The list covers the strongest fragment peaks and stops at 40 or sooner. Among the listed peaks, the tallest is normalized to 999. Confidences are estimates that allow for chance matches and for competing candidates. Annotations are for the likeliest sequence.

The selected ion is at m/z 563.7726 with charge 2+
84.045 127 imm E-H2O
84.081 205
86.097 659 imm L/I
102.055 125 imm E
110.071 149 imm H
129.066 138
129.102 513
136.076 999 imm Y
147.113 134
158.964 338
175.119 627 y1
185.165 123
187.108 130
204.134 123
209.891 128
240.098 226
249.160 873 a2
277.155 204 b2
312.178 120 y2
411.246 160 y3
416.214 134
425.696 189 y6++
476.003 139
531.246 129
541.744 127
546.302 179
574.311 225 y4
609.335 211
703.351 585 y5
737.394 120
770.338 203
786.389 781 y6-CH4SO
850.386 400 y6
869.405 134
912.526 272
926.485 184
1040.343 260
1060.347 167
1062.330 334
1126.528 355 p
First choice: YLM(ox)EYVHR
Confidence: firm, 99%
Alternatives: none close
Formula: C51H75N13O14S | Explained intensity: 59% | Bond coverage: 6 of 7 | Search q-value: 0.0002 | Source protein: Putative cytochrome oxidase assembly protein (ctaA2, A0A060HI99) | Residues: 97-104 | Organism: Nitrososphaera viennensis | Observed mass: 1125.531 Da

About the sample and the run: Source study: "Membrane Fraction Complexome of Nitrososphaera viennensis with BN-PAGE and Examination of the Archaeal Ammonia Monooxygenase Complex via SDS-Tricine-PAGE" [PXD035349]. The sample originates from Nitrososphaera viennensis EN76. Sample details: strain: EN76; material: membrane fraction; medium: freshwater medium with ammonium chloride and pyruvate; setting: continuous bioreactor culture; extract: n-dodecyl-beta-D-maltoside solubilised membrane proteins, gel bands. Peptides were generated by digestion with trypsin. Instrument for these spectra: Q Exactive HF. These are deconvoluted peaks, so an ion of higher charge, the precursor included, can appear at its 1+ m/z.